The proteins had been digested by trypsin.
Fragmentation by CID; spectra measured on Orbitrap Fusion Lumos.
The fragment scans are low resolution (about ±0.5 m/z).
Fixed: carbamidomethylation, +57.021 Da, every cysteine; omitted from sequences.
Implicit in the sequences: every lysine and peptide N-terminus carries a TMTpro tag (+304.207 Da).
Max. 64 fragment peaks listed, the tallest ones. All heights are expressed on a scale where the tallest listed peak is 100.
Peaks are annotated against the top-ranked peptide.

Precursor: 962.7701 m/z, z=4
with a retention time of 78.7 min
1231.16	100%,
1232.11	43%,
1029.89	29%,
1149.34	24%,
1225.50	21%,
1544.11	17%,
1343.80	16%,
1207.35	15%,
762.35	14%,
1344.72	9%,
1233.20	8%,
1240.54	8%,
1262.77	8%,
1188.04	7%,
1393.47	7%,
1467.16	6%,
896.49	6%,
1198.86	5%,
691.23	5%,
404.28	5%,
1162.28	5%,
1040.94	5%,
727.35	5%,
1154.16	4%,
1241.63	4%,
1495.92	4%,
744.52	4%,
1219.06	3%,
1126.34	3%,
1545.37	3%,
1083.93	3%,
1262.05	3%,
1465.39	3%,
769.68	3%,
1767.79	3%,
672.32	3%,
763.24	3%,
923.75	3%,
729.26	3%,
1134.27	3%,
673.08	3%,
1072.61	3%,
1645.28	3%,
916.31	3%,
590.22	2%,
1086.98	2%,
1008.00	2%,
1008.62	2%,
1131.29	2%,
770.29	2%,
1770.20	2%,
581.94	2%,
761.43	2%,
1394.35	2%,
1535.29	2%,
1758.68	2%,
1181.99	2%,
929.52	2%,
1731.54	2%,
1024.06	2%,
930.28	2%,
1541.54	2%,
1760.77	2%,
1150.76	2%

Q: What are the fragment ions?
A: 729.26 is y6 | 727.35 is y9^2+ +YEK | 1008.00 is y11^2+ +KE | 1072.61 is y12^2+ +E | 1154.16 is y13^2+ +Y | 1262.05 is y15^2+ +SE | 1343.80 is y16^2+ +Y | 1393.47 is y17^2+ +V | 1544.11 is y20^2+ +PGF | 1029.89 is y20^3+ | 1149.34 is y24^3+ | 404.28 is b1 +V | 590.22 is b3 +GE | 691.23 is b4 +T | 762.35 is b5 +A | 916.31 is b7 +PG | 1541.54 is b12 | 1225.50 is b24^3+ | 763.24 is b5 13C

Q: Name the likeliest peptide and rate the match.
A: VGETAPGFVYSEYEKEYEKEQALIR
Assignment confidence: 99%

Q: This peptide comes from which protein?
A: Titin (TTN, Q8WZ42), residues 1202 to 1226.

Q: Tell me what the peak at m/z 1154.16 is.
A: Identity of m/z 1154.16: y13^2+ - the last 13 residues (YEKEYEKEQALIR), charge 2+.

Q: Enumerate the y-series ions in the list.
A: y6, y9, y11, y12, y13, y15, y16, y17, y20 and y24.

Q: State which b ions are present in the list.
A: b1, b3, b4, b5, b7, b12 and b24.